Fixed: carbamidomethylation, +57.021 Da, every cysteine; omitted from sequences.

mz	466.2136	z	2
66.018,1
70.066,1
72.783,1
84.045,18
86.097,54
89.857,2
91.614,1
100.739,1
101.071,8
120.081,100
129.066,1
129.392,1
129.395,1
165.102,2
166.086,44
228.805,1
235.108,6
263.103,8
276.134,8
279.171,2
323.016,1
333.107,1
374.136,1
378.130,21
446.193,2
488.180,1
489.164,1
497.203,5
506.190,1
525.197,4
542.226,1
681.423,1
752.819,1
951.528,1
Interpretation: FDDFQLF [0.95]
Mods: none
Chemical formula: C46H58N8O13
Calculated mass: 930.4123 Da
Cleavages seen: 5 of 6
Observed mass: 930.413 Da
Stretches of unproven order: F1-D2
Fragment matches:
120.081,F immonium
86.097,L/I immonium
166.086,y1
378.130,b3
84.045,Q-17 immonium
263.103,b2
276.134,int. FQ
101.071,Q immonium
235.108,a2
497.203,a4
525.197,b4
279.171,y2
506.190,int. DDFQ

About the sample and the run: Proteins were digested with trypsin. The measurements were made on Q Exactive.